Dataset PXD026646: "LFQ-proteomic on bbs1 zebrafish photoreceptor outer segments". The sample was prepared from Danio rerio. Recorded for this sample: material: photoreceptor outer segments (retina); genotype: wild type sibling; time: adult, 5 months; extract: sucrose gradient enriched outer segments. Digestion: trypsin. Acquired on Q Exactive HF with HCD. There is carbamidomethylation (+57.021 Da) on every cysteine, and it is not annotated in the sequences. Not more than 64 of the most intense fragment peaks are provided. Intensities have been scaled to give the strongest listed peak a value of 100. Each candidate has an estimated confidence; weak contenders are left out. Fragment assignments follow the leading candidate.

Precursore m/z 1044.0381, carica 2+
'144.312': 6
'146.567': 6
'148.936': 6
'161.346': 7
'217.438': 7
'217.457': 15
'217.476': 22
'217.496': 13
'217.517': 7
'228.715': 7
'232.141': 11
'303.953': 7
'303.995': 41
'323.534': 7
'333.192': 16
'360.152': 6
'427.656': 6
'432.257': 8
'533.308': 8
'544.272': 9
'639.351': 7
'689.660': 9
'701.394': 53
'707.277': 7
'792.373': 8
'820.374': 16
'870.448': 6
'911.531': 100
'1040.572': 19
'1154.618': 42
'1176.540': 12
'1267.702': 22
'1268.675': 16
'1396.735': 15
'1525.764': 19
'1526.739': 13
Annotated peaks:
  232.141 y2 +GR
  333.192 y3 +T
  432.257 y4 +V
  533.308 y5 +T
  701.394 y7 +PA
  911.531 y9 +PL
  1040.572 y10 +E
  1154.618 y11 +N
  1267.702 y12 +L
  1396.735 y13 +E
  820.374 b7
  1176.540 b10 +LNE
  544.272 b5-H2O
  792.373 a7
Hits: {"IFETAEELNEPLPATVTGR": "99%"}
Mods: none
Formula: C92H147N23O32
Calculated mass: 2086.0582 Da
Mass error: +1.6 ppm
Bond coverage: 10 of 18
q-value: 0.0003
Organism: Danio rerio
Order not shown by the fragments: I1-E6, P11-L12, P13-A14, G18-R19